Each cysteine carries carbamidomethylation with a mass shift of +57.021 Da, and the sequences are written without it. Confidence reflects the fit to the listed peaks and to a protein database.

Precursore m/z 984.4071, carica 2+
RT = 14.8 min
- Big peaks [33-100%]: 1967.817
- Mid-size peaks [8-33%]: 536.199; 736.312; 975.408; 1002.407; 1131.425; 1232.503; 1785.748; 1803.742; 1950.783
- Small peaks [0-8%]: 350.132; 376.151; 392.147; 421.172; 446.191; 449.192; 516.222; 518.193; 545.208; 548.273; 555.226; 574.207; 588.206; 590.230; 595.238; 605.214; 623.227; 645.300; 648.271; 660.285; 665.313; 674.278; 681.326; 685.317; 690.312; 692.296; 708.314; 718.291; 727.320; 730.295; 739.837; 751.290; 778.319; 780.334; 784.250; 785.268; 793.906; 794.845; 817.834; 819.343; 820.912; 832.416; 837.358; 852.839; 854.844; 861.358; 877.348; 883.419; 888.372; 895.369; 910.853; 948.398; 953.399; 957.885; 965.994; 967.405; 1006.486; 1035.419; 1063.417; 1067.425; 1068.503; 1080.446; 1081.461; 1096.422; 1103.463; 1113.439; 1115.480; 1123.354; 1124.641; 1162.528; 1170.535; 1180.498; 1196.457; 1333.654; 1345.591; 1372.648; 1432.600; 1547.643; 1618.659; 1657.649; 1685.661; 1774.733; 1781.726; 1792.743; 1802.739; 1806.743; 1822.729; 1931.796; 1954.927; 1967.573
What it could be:
1) ADYADSLTENGTHGSDSVE	0.99
Modified residues: none; Calculated mass: 1966.8028 Da; Precursor error: -1.6 ppm; Bonds covered: 14 of 18; Observed mass: 1966.800 Da; Specificity: one end was not made by the enzyme; Stretches of unproven order: A1-D2, G11-T12, H13-G14, V18-E19
Marked peaks:
* 449.192 = y4
* 730.295 = y7 +HGS
* 888.372 = y9 +GT
* 1002.407 = y10 +N
* 1232.503 = y12 +TE
* 1345.591 = y13 +L
* 1547.643 = y15 +DS
* 1618.659 = y16 +A
* 1781.726 = y17 +Y
* 350.132 = b3 +ADY
* 421.172 = b4 +A
* 536.199 = b5 +D
* 623.227 = b6 +S
* 736.312 = b7 +L
* 837.358 = b8 +T
* 1080.446 = b10 +EN
* 1432.600 = b14
* 817.834 = b16(2+) +SD
* 861.358 = b17(2+) +S
* 1113.439 = y11-18
* 518.193 = b5-18
* 605.214 = b6-18
* 718.291 = b7-18
* 819.343 = b8-18
* 948.398 = b9-18
* 1063.417 = b10-17
* 852.839 = b17-17(2+)
* 1802.739 = b18-18
* 1803.742 = b18-17
* 595.238 = a6
* 708.314 = a7
* 975.408 = p-18(2+)
* 1967.817 = p

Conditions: Digestion protease: trypsin. The data come from timsTOF Pro.